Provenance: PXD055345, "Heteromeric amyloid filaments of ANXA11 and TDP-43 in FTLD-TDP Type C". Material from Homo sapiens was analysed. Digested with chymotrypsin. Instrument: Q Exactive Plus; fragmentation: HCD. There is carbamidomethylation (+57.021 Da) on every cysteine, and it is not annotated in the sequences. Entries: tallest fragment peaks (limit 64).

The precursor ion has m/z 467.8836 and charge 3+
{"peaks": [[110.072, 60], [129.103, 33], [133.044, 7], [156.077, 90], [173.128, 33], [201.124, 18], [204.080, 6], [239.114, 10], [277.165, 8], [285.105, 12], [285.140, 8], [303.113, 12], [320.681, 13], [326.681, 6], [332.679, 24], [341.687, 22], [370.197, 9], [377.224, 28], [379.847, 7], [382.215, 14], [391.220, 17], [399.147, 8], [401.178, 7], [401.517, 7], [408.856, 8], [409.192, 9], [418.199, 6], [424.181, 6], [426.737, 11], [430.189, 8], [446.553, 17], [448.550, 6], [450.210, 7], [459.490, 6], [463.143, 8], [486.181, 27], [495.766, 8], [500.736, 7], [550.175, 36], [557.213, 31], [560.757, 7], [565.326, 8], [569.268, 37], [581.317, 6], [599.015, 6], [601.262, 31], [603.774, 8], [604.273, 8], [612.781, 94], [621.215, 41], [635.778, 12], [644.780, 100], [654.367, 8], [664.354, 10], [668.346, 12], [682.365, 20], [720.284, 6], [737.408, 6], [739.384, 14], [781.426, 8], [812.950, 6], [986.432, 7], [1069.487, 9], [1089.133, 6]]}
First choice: ISHRSTVASCM[Oxidation]H [secure, 99%]
Mods: oxidation on M11; Formula: C55H92N20O19S2; Monoisotopic mass: 1400.6289 Da; Error: +0.0 ppm; Matched intensity: 75%; Bond coverage: 9 of 11; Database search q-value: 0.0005; Species: Homo sapiens; Precursor neutral mass: 1400.629 Da; Order taken from the database: H3-S5
What each peak is:
imm. H: 110.072
imm. C(cam): 133.044
y1: 156.077
a2: 173.128
b2: 201.124
y2-CH4SO: 239.114
y2-H2O: 285.105
y2: 303.113
b6-H2O^2: 332.679
b6^2: 341.687
b7-H2O^2: 382.215
b7^2: 391.220
y3-CH4SO: 399.147
y10^3: 401.178
b8^2: 426.737
y11^3: 430.189
precursor-CH4SO^3: 446.553
y3: 463.143
y4-CH4SO: 486.181
y4: 550.175
y5-CH4SO: 557.213
y10-CH4SO^2: 569.268
b5: 581.317
y10^2: 601.262
y11-CH4SO^2: 612.781
y5: 621.215
y11-H2O^2: 635.778
y11^2: 644.780
a6: 654.367
b6-H2O: 664.354
b6: 682.365
y6: 720.284
b7: 781.426